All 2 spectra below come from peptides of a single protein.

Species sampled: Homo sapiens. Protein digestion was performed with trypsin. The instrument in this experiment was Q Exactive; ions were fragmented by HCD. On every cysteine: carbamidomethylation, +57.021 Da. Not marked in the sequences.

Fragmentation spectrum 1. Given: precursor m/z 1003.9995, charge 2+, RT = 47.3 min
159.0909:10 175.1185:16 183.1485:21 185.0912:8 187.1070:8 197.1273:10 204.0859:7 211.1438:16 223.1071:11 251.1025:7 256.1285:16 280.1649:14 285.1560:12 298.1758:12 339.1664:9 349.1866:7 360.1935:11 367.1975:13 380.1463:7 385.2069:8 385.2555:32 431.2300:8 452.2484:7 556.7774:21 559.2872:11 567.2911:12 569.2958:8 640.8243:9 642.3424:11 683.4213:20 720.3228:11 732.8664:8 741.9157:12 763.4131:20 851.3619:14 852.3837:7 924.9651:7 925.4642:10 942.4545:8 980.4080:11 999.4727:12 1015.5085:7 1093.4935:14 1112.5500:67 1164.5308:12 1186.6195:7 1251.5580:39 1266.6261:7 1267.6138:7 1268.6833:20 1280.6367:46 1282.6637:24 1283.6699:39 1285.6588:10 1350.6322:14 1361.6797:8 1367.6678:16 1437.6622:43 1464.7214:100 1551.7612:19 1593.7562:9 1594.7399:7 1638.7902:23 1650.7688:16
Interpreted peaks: y14 at 1464.7214, y10 at 1112.5500, y12 at 1280.6367, y3 at 385.2555, y16 at 1638.7902, internal PL-CO at 183.1485, y10(2+) at 556.7774, y6 at 683.4213, y15 at 1551.7612, y1 at 175.1185, y13 at 1367.6678, internal PL at 211.1438, b3 at 256.1285, internal PLS-H2O at 280.1649, internal PLS at 298.1758, y18(2+) iso1 at 925.4642, y12(2+) at 640.8243, internal PLSSPS at 569.2958, internal SP at 185.0912, y14(2+) at 732.8664, internal PLSS at 385.2069, y18(2+) at 924.9651
Rank 1: SAPLSSPSPAPGCDNAIPLR
Conf.: 99%

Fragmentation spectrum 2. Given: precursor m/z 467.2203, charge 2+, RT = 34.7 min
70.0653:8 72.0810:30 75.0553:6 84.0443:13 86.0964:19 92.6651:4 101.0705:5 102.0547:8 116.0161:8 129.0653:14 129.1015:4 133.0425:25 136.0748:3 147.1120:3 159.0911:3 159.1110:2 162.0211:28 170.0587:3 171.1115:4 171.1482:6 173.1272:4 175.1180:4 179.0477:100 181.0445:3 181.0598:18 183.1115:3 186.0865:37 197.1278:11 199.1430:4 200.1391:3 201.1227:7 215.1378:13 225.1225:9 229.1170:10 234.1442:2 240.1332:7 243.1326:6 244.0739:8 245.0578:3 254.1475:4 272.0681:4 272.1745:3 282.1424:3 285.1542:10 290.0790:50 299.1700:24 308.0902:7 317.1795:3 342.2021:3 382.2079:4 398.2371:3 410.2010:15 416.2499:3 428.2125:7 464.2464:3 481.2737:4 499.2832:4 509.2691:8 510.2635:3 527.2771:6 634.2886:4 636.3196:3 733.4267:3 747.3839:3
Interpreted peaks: y1 at 179.0477, y2-H2O at 290.0790, internal GQ at 186.0865, imm V at 72.0810, imm C(cam) at 133.0425, internal LGQ at 299.1700, imm L/I at 86.0964, b4-H2O at 410.2010, imm E-H2O at 84.0443, a2 at 215.1378, internal GQV at 285.1542, internal VE at 229.1170, b2-H2O at 225.1225, a1 at 102.0547, b5-H2O at 509.2691, b4 at 428.2125, internal VE-CO at 201.1227, y2 at 308.0902, b2 at 243.1326, internal VV-CO at 171.1482, b5 at 527.2771, imm Q at 101.0705, internal VV at 199.1430, y5 at 634.2886, a5 at 499.2832, internal LG at 171.1115, b3-H2O at 282.1424, internal LGQV at 398.2371
Rank 1: ELGQVVEC
Conf.: 99%

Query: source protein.
Mucin-5B (MUC5B, Q9HC84).